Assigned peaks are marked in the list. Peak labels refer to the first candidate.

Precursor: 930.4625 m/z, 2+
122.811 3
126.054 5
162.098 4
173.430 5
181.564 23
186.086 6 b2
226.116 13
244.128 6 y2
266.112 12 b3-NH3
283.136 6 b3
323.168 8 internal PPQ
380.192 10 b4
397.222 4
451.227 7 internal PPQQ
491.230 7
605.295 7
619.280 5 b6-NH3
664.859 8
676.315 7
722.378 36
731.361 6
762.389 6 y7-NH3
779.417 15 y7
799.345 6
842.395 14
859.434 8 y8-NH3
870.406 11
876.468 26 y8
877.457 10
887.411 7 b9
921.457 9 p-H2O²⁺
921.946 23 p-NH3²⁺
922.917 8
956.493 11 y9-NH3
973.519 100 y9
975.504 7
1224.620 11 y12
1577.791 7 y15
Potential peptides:
#1 QGPPQQGGHPPPPQGRPQ (confidence 90%)
Elemental formula: C80H122N28O24
Error: -4.4 ppm
Intensity explained: 61%
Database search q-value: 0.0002
Protein match: Salivary acidic proline-rich phosphoprotein 1/2 (PRH1, P02810)
Residues: 92-109
Observed mass: 1858.910 Da

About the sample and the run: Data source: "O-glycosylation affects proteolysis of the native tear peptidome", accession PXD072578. Sample species: Homo sapiens. Sample conditions: material: tear fluid; extract: endogenous peptides (10 kDa filtrate). No enzymatic digestion preceded the measurement of these peptides. The instrument was Orbitrap Eclipse, and the fragmentation method was HCD.